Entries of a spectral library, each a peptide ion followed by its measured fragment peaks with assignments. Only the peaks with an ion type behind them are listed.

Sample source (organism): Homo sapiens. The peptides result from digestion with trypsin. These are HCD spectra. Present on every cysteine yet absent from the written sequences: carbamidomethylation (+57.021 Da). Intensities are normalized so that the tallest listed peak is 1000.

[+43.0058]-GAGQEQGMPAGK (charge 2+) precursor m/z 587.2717
```text
372.224:1000 <y(4)>
386.167:423 <internal QEQ>
817.388:295 <y(8)>
315.130:283 <internal GQE>
129.102:259 <y(1)-18>
560.286:256 <y(6)>
147.113:239 <y(1)>
204.134:224 <y(2)>
172.072:211 <b(2)>
671.273:176 <b(7)>
101.071:165 <immonium Q>
688.346:147 <y(7)>
229.093:124 <b(3)>
102.055:122 <immonium E>
257.124:116 <internal AGQ>
275.172:92 <y(3)>
464.222:78 <y(9)-18^2>
486.194:71 <b(5)>
671.320:71 <y(7)-17>
493.224:70 <y(10)-17^2>
130.087:69 <y(1)-17>
101.035:63 <b(1)>
503.265:59 <y(5)>
258.144:58 <y(3)-17>
226.119:58 <internal PAG>
443.190:58 <internal GQEQ>
799.374:55 <y(8)-18>
357.152:48 <b(4)>
354.214:48 <y(4)-18>
```
Assignment confidence: 0.99

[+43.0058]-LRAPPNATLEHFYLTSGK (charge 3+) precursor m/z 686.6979
```text
129.102:1000 <a(1)>
120.081:916 <immonium F>
136.075:760 <immonium Y>
1106.594:675 <b(10)>
147.112:548 <y(1)>
622.327:475 <b(11)^2>
815.430:471 <y(7)>
130.086:465 <y(1)-17>
777.392:442 <b(13)^2>
692.383:422 <b(6)>
864.466:422 <b(8)>
384.234:420 <b(3)>
668.358:413 <y(6)>
763.415:407 <b(7)>
695.862:395 <b(12)^2>
204.134:371 <y(2)>
392.213:352 <y(4)>
291.165:336 <y(3)>
1081.536:322 <y(9)>
476.746:308 <y(8)^2>
382.212:257 <b(7)^2>
952.492:253 <y(8)>
187.144:250 <internal TL-28>
846.457:211 <b(8)-18>
215.139:199 <internal TL>
186.123:190 <y(2)-18>
313.197:182 <b(2)>
423.731:176 <b(8)-18^2>
949.554:146 <a(9)>
241.147:141 <b(4)^2>
212.103:141 <internal PN>
833.933:139 <b(14)^2>
681.025:134 <precursor-17^3>
977.547:128 <b(9)>
1194.599:123 <y(10)>
141.102:119 <internal AP-28>
613.321:116 <b(11)-18^2>
157.097:116 <b(1)>
283.141:116 <internal PNA>
480.274:115 <b(9)-18^2>
875.466:110 <b(15)-18^2>
267.108:65 <internal EH>
505.295:65 <y(5)>
197.128:59 <internal TL-18>
169.097:59 <internal AP>
346.696:58 <b(6)^2>
```
Assignment confidence: 0.99

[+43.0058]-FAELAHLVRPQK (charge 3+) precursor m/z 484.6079
```text
120.081:1000 <immonium F>
631.370:679 <y(11)^2>
163.086:447 <a(1)>
740.475:407 <y(6)>
595.852:349 <y(10)^2>
439.270:338 <y(7)^2>
627.392:293 <y(5)>
474.789:212 <y(8)^2>
877.532:208 <y(7)>
531.331:207 <y(9)^2>
191.081:184 <b(1)>
586.846:159 <y(10)-18^2>
528.325:115 <y(4)>
948.570:111 <y(8)>
201.086:109 <internal AE>
209.102:86 <internal AH>
314.170:86 <internal AEL>
322.186:74 <internal LAH>
372.224:74 <y(3)>
129.102:73 <y(1)-18>
147.113:60 <y(1)>
215.139:48 <internal EL-28>
262.118:45 <b(2)>
130.086:45 <y(1)-17>
251.149:43 <internal HL>
173.091:41 <internal AE-28>
451.226:41 <internal ELAH>
223.154:35 <internal HL-28>
622.857:34 <y(11)-17^2>
610.363:33 <y(5)-17>
226.117:29 <internal PQ>
430.758:28 <y(7)-17^2>
243.132:27 <internal EL>
181.108:23 <internal AH-28>
622.361:23 <y(11)-18^2>
1061.652:20 <y(9)>
370.741:19 <y(6)^2>
258.143:19 <y(2)-17>
385.207:18 <internal AELA>
```
Assignment confidence: 0.99